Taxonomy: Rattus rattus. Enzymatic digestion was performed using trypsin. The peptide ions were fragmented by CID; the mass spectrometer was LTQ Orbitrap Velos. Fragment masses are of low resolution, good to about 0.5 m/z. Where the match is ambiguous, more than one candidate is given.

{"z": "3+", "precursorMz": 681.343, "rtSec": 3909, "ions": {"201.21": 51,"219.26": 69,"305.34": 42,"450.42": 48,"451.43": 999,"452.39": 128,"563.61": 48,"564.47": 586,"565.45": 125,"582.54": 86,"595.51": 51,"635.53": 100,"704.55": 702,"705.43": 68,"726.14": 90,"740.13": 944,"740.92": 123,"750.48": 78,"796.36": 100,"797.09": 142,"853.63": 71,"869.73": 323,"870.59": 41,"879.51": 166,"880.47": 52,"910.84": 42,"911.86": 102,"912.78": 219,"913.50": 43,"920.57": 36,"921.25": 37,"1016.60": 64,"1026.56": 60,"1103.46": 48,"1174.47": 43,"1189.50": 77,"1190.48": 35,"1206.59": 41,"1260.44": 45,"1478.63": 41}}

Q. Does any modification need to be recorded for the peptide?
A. Yes, as follows: an iTRAQ 8-plex tag on the N-terminus, oxidation on M1 and an iTRAQ 8-plex tag on K13.

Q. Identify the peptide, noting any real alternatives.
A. (itraq8)-M(ox)VSSEDHGEDALK(itraq8)
Certainty: 90%
Other contenders: none found

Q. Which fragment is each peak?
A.
ion	m/z
y1	451.43
y2	564.47
y2 13C	565.45
b8^2	582.54
y3	635.53
b10^2	704.55
b11^2	740.13
y4	750.48
b12^2 or y12^2	796.36
y5	879.51
y5 13C	880.47
b11	1478.63

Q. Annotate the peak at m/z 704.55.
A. m/z 704.55 represents b10^2, namely the first 10 residues (MVSSEDHGED), charge 2+.

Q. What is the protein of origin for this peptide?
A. Double zinc ribbon and ankyrin repeat-containing protein 1 (Dzank1, D4A039, Rattus norvegicus), residues 109 to 121.

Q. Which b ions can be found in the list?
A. b8, b10 and b11.

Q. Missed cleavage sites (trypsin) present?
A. No site was missed.